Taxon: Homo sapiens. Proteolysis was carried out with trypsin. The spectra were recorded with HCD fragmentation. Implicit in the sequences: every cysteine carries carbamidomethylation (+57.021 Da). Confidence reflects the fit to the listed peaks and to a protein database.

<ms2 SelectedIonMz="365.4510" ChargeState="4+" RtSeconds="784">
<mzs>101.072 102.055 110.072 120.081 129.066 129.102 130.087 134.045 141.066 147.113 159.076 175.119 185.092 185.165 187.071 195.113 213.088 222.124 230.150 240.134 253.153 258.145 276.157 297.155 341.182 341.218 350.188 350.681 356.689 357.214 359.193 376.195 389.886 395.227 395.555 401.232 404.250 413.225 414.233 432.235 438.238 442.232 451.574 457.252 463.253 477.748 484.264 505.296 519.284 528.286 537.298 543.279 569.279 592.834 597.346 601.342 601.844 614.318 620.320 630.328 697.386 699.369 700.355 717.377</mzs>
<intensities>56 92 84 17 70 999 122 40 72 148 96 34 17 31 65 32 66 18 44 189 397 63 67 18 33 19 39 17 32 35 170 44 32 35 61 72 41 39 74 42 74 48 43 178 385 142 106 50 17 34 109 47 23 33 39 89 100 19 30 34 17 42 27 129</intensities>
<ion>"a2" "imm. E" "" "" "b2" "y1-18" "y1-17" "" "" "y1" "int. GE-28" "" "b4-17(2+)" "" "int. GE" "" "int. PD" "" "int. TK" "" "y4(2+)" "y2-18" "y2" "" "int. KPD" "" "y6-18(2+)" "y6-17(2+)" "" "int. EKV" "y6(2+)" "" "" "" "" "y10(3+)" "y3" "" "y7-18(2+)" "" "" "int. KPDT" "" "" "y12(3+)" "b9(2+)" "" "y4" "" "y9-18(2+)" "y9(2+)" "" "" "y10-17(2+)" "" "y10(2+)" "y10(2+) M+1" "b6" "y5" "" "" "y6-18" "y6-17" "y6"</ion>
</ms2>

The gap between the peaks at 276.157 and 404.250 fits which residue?
Spacing 128.093 -> lysine (K), residue mass 128.095.

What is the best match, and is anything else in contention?
* AGEKVEKPDTKEK	0.99

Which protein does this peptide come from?
Large ribosomal subunit protein eL6 (RPL6, Q02878), residues 2 to 14.